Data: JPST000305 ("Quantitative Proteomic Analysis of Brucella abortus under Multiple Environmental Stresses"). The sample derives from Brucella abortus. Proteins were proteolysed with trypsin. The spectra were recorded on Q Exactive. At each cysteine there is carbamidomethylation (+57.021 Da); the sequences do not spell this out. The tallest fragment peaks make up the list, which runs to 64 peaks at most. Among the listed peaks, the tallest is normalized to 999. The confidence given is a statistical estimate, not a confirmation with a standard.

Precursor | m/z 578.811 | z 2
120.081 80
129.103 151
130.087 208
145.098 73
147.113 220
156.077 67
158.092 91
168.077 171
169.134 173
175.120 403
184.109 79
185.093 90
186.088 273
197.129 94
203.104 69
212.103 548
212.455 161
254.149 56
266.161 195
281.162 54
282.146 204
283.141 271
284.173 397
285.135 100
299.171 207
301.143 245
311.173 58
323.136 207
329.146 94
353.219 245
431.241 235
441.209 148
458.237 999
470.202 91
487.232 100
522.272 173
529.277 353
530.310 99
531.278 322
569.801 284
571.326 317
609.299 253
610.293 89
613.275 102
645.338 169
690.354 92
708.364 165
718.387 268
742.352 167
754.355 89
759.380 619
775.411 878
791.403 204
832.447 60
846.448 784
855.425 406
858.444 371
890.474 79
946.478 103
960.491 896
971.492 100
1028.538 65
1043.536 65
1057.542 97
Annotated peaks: y6 = 759.380, y2 = 284.173, y7 = 858.444, prec-H2O 2+ = 569.801, b2 = 186.088, b6-H2O = 609.299, y3 = 431.241, y1 = 147.113, y1-NH3 = 130.087, b3 = 299.171, b3-NH3 = 282.146, y2-H2O = 266.161, b2-H2O = 168.077, y5 = 645.338, y6-NH3 = 742.352, b7-H2O = 708.364, y1-H2O = 129.103, y4 = 530.310, int(VND) = 329.146, a2 = 158.092, F immonium = 120.081, b3-H2O = 281.162
Top hit: QGLVNDVFHK - 0.99
Modifications: none; Formula: C52H81N15O15; Intensity explained: 32%; From protein: Ubiquinone/menaquinone biosynthesis C-methyltransferase UbiE (ubiE, Q576Q0); Residues whose order the peaks leave open: Q1-G2
Probably co-isolated: VPNAGFIPADR (2+, m/z 578.81): y1 = 175.120, b2 = 197.129, b3 = 311.173, y4 = 458.237, y6 = 718.387, y7 = 775.411, y8 = 846.448, y9 = 960.491, y10 = 1057.542